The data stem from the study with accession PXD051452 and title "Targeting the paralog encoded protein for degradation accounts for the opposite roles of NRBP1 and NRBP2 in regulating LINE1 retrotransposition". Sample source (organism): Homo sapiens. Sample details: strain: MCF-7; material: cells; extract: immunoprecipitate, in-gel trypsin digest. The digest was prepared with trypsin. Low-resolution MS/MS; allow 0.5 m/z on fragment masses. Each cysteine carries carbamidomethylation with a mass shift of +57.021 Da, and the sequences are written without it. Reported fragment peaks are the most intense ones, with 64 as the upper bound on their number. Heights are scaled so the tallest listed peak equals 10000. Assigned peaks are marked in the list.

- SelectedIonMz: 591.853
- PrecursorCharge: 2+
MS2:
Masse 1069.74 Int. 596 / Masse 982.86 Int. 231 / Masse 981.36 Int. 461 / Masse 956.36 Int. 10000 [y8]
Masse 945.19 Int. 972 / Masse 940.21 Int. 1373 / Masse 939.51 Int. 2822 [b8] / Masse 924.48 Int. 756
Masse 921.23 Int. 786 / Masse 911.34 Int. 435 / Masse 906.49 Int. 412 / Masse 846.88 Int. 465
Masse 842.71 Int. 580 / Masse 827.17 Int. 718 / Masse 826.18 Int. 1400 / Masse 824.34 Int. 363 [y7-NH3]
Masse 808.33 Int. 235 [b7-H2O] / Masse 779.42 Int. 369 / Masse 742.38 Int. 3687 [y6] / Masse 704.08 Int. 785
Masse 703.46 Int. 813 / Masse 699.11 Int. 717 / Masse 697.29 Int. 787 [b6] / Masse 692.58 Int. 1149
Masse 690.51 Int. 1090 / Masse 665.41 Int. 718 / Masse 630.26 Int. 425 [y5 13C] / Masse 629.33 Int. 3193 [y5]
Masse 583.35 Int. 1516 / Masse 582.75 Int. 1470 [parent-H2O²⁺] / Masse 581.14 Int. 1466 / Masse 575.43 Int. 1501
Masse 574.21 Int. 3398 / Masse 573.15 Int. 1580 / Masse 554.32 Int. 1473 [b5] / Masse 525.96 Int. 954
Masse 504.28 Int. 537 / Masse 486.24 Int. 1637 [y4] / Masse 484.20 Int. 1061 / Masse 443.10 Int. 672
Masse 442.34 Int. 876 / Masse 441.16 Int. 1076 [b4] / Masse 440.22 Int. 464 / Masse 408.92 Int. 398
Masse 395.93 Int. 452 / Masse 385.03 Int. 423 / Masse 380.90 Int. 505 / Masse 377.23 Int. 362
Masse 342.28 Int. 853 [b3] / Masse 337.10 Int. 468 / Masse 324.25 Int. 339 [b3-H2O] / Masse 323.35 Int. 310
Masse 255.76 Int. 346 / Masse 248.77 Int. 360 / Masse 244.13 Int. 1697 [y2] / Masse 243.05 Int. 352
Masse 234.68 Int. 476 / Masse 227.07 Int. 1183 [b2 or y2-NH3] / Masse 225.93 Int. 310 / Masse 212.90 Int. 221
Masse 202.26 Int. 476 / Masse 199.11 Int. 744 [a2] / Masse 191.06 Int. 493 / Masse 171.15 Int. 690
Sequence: ILDVLE[Methyl]EIPK
Confidence: 85%
Chemical formula: C55H95N11O17
Matched intensity: 47%
From protein: NADH dehydrogenase [ubiquinone] 1 alpha subcomplex subunit 5 (NDUFA5, Q16718)
Location: 31-40
Organism: Homo sapiens
Precursor neutral mass: 1181.691 Da
Residues the ladder does not order: E7-I8, P9-K10